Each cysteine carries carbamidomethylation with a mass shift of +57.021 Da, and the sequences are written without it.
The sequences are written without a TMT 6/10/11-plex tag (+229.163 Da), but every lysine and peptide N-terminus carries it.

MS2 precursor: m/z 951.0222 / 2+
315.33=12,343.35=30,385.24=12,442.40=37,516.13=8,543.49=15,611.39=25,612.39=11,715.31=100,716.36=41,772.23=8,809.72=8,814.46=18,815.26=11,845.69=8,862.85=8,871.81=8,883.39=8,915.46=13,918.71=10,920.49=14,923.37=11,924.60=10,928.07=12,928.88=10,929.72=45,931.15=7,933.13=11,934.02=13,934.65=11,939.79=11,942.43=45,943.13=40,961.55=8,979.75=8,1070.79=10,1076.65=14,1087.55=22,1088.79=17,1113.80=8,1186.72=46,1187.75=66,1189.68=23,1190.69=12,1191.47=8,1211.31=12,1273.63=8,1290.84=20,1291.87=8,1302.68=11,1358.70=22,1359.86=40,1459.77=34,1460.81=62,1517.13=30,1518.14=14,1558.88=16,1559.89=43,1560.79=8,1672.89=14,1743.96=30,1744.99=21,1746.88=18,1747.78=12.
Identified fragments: 315.33 a1, 343.35 b1, 385.24 y3, 442.40 b2, 543.49 b3, 611.39 y5, 612.39 y5 isotope, 715.31 b5, 716.36 b5 isotope, 814.46 b6, 815.26 b6 isotope, 942.43 p-H2O++, 961.55 b7, 1087.55 y9, 1186.72 y10, 1189.68 b9, 1190.69 b9 isotope, 1273.63 b10-NH3, 1290.84 b10, 1291.87 b10 isotope, 1358.70 y12, 1459.77 y13, 1558.88 y14
Proposed sequence: LVTGDVFNNTPEPIR [99%]
Modified residues: only the fixed ones; Chemical formula: C82[13C]4H138N21[15N]O26; Mass error: +2.2 ppm; Share of listed intensity explained: 44%; Bond coverage: 9 of 14; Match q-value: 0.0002; Protein match: Protein kinase domain-containing protein (PAPYR_4610, A0ABQ8UP85); Location: 139-153; Stretches of unproven order: G4-D5, P11-E12, P13-R15

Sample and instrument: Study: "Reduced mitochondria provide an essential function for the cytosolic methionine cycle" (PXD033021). Organism of origin: Paratrimastix pyriformis. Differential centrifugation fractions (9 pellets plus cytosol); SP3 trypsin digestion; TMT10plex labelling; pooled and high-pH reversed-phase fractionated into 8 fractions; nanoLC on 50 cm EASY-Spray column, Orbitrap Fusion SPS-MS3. Conditions of this sample: material: cells; tmt channels: differential centrifugation subcellular fractions (LOPIT). The peptides come from proteins digested with trypsin. Run on Orbitrap Fusion, fragmented with CID. Low-resolution MS/MS; allow 0.5 m/z on fragment masses.